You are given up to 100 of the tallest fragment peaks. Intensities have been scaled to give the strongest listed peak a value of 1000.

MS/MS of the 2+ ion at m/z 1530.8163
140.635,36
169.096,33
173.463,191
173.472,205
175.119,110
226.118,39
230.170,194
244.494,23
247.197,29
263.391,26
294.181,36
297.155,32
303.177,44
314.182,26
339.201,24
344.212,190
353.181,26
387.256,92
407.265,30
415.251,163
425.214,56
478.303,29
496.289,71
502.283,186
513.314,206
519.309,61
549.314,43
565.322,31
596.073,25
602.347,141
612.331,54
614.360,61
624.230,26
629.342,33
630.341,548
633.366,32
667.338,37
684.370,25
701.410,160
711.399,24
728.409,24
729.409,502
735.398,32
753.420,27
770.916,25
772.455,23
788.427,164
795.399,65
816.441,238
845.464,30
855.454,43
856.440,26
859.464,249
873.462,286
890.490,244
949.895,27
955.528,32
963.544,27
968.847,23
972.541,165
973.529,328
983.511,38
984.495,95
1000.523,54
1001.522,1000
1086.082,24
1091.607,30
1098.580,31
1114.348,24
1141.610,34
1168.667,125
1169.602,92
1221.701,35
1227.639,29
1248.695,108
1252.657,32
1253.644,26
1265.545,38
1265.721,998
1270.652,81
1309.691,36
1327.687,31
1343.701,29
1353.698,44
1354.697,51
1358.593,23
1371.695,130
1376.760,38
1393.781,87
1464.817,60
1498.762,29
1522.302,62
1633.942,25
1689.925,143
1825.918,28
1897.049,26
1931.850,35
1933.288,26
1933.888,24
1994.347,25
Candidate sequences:
* (+229.16)-NASQVSGQPATTPQAQPPVIASSTPLQR (prob. 99%)
Modified residues: a TMT 6/10/11-plex tag on the N-terminus; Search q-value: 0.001; Source protein: MIF4G domain-containing protein (CTHT_0071550, G0SFP0); Taxon: Chaetomium thermophilum; Neutral mass: 3059.618 Da; Residues whose order the peaks leave open: P13-Q14, P18-V19, P25-L26
Assigned peaks:
b8: 1001.52
y12: 1265.72
b4: 630.34
b5: 729.41
y19-NH3 2+: 973.53
b7: 873.46
y8: 859.46
b6: 816.44
y4: 513.31
tag ion: 230.17
b1: 344.21
b3: 502.28
y9: 972.54
y7: 788.43
b2: 415.25
a5: 701.41
y16: 1689.93
a4: 602.35
b12: 1371.70
y11: 1168.67
y1: 175.12
y12-NH3: 1248.70
b8-NH3: 984.50
a2: 387.26
b10: 1169.60
y13: 1393.78
b11: 1270.65
y4-NH3: 496.29
prec-NH3 2+: 1522.30
y5: 614.36
y14: 1464.82
internal PQAQ: 425.21
b4-H2O: 612.33
b12-H2O 13C: 1354.70
b12-H2O: 1353.70
y2: 303.18
b7-H2O: 855.45
internal QP: 226.12
b8-H2O: 983.51
y13-NH3: 1376.76
internal PPV: 294.18
a10: 1141.61
internal PA: 169.10
internal QPA: 297.16
y9-NH3: 955.53
b11-H2O: 1252.66
b9: 1098.58
internal PPVI: 407.27
y16 2+: 845.46
internal PPVIA: 478.30
b7-NH3: 856.44
b11-NH3: 1253.64
y6-NH3: 684.37
y21-NH3 2+: 1086.08
b5-H2O: 711.40
internal PLQ: 339.20

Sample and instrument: The analysed material came from Thermochaetoides thermophila. The proteins underwent trypsin digestion. Mass spectrometer: Q Exactive Plus. Fragmentation method: HCD.